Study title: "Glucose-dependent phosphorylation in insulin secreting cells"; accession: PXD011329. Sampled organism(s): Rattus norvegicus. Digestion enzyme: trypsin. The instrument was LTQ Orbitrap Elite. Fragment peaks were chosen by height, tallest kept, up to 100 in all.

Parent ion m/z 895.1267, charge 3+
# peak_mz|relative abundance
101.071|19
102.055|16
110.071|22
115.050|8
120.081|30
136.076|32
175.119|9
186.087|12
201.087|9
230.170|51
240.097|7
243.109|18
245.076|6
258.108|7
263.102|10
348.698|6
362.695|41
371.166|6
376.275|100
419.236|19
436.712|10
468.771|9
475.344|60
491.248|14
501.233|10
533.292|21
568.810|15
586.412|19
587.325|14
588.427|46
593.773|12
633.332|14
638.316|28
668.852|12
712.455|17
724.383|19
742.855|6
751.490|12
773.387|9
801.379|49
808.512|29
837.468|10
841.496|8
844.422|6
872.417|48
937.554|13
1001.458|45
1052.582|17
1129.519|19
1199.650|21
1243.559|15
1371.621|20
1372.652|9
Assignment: (tmt)-TC(cam)FYAEQGGQIFDEGYLVK(tmt) (prob. 99%)
Mods: a TMT 6/10/11-plex tag on the N-terminus, carbamidomethylation on C2 and a TMT 6/10/11-plex tag on K19
Intensity explained: 72%
Cleavages seen: 16 of 18
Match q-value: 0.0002
Protein match: Alanine--tRNA ligase, cytoplasmic (Aars1, P50475)
Position in protein: 532-550
Precursor neutral mass: 2682.358 Da
Residues the ladder does not order: T1-C2
Annotation:
* 101.07 = Q immonium
* 102.06 = E immonium
* 115.05 = internal GG
* 120.08 = F immonium
* 136.08 = Y immonium
* 186.09 = internal QG
* 201.09 = internal AE
* 230.17 = tag ion
* 240.10 = internal EQ-H2O
* 243.11 = internal QGG
* 245.08 = internal DE
* 258.11 = internal EQ
* 263.10 = internal FD
* 371.17 = internal QGGQ
* 376.28 = y1
* 475.34 = y2
* 491.25 = b2
* 588.43 = y3
* 638.32 = b3
* 751.49 = y4
* 773.39 = a4
* 801.38 = b4
* 808.51 = y5
* 844.42 = a5
* 872.42 = b5
* 937.55 = y6
* 1001.46 = b6
* 1052.58 = y7
* 1129.52 = b7
* 1199.65 = y8
* 1243.56 = b9
* 1371.62 = b10